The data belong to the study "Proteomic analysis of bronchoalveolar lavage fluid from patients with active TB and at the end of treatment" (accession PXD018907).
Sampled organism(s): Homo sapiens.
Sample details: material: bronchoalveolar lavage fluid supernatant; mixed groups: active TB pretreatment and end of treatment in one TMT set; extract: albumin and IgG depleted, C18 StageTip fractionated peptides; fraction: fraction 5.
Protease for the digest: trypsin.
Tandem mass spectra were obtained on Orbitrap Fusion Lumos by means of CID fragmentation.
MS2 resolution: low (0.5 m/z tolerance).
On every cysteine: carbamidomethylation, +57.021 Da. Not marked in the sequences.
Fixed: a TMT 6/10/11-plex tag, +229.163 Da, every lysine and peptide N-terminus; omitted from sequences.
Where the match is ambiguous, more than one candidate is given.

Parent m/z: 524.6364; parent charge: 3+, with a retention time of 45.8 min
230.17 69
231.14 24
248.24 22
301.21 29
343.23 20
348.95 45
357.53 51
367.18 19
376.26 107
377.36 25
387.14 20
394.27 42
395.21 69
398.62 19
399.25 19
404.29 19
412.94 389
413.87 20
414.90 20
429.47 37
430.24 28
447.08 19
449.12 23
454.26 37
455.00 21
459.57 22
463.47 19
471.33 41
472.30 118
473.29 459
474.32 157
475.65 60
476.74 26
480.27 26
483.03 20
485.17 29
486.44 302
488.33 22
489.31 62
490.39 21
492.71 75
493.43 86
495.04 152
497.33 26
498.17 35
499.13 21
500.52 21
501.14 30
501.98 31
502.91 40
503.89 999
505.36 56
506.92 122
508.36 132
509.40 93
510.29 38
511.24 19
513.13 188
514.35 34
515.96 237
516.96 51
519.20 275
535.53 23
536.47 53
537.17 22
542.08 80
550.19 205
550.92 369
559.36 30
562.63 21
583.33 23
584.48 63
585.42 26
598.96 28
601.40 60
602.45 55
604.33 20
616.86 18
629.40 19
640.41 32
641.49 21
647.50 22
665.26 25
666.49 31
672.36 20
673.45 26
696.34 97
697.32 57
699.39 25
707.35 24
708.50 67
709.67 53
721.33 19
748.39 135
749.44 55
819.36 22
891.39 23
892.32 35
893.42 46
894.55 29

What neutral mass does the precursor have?
1570.887 Da, i.e. (m/z − 1.00728) × 3.

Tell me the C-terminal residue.
Lysine, i.e. K.

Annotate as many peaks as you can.
m/z 376.26: y_1 +K
m/z 473.29: y_2 +P
m/z 601.40: y_3 +Q
m/z 748.39: y_4 +F
m/z 550.92: y_7++ +SHQ
m/z 343.23: b_1 +I
m/z 472.30: b_2 +E
m/z 559.36: b_3 +S
m/z 696.34: b_4 +H
m/z 412.94: b_5++ +Q
m/z 486.44: b_6++ +F
m/z 550.19: b_7++ +Q
m/z 454.26: b_2-H2O
m/z 377.36: y_1 isotope
m/z 474.32: y_2 isotope
m/z 697.32: b_4 isotope
m/z 749.44: y_4 isotope

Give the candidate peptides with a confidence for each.
IESHQFQPK
Confidence: 99%
Also possible: n/a

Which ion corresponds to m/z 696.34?
The annotation at m/z 696.34 is b_4, which stands for the first 4 residues (IESH), charge 1+.

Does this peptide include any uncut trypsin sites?
No missed cleavages.